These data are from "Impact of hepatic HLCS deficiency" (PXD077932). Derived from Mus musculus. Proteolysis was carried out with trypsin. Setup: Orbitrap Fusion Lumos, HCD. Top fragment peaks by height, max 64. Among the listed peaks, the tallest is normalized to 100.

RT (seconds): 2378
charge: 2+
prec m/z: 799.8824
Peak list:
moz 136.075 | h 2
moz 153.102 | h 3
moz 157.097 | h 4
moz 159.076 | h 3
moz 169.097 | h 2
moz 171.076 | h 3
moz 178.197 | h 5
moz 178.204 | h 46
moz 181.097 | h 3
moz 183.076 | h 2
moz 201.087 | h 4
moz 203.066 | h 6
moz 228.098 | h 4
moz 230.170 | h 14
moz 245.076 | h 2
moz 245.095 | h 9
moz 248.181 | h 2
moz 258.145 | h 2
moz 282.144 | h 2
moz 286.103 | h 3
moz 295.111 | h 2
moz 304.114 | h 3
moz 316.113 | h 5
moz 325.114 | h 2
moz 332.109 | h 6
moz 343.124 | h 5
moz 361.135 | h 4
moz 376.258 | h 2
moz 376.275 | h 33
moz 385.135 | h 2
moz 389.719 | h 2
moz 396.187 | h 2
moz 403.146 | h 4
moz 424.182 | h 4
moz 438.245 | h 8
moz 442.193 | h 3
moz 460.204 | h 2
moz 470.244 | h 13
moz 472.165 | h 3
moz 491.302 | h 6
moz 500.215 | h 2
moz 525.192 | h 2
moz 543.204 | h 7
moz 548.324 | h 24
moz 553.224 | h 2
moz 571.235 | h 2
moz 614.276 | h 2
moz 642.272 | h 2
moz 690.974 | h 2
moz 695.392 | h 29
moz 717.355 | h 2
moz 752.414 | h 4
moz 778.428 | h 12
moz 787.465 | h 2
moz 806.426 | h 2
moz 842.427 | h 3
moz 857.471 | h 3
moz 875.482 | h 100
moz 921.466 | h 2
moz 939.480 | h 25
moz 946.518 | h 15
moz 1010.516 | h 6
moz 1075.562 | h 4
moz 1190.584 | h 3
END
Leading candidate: VGTSDEAPM(+15.99)FGDK(+229.16), probability 0.99
Chemical formula: C65[13C]4H108N15[15N]O25S
Mass error: +0.4 ppm
Explained intensity: 69%
Protein: Peptidyl-prolyl cis-trans isomerase FKBP5 (Fkbp5, Q64378)
Location: 40-52
Neutral mass: 1597.750 Da
Peaks accounted for: y1 = 376.275, y2 = 491.302, y3 = 548.324, y4 = 695.392, y5 = 842.427, y6 = 939.480, y6^2+ = 470.244, y7 = 1010.516, b2 = 157.097, b3 = 258.145, b5 = 460.204, y5-CH4SO = 778.428, y6-CH4SO = 875.482, y6-H2O = 921.466, y6-CH4SO^2+ = 438.245, y7-CH4SO = 946.518, y8-CH4SO = 1075.562, y9-CH4SO = 1190.584, b5-H2O = 442.193, b6-H2O = 571.235, b7-H2O = 642.272, TSD-H2O internal = 286.103, TSD internal = 304.114, DEA internal = 316.113, SDE internal = 332.109, GTSD internal = 361.135, SDEA internal = 403.146, intact tag = 230.170